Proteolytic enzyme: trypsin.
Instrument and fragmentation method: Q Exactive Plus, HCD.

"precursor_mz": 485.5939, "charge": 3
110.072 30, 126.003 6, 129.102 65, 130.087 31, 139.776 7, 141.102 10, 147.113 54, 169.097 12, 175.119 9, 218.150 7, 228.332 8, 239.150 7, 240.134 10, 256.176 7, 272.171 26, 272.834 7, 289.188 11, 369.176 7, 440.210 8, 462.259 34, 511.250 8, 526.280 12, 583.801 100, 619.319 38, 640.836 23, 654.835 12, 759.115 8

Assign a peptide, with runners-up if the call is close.
VRLPDRADQDAAK (confidence 99%)

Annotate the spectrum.
  147.113 y1
  218.150 y2
  289.188 y3
  256.176 b2
  462.259 b8++
  526.280 b9++
  583.801 b10++
  619.319 b11++
  654.835 b12++
  129.102 y1-H2O
  130.087 y1-NH3
  239.150 b2-NH3

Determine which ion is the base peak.
Assignment for m/z 583.801: b10++, i.e. the first 10 residues (VRLPDRADQD), charge 2+.

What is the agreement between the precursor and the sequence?
Error -2.7 ppm vs. calculated m/z 485.5952.

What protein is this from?
Lysine--tRNA ligase (lysS, B8GXH3), residues 30 to 42.